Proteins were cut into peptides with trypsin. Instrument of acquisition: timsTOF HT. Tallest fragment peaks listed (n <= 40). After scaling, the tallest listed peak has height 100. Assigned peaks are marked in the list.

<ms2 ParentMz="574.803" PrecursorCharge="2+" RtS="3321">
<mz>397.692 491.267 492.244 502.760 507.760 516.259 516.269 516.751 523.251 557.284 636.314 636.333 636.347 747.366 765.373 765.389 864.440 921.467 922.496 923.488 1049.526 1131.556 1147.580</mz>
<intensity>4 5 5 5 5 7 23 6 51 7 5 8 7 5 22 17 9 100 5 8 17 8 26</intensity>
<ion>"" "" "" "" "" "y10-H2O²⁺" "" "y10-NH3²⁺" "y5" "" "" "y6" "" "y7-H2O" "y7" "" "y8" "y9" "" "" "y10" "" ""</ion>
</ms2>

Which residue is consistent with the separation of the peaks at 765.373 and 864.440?
Observed 99.067, residue mass 99.068, matched to valine (V).

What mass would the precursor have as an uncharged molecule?
1147.591 Da, from (m/z − 1.00728) × 2.

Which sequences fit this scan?
VQGVELGFN(deam)GK, highly likely, 90%

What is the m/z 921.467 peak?
The m/z 921.467 peak is y9, meaning the last 9 residues (GVELGFNGK), charge 1+.

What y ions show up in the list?
y5, y6, y7, y8, y9 and y10.

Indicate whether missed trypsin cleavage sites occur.
None present.

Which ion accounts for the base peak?
The peak at m/z 921.467 belongs to y9, i.e. the last 9 residues (GVELGFNGK), charge 1+.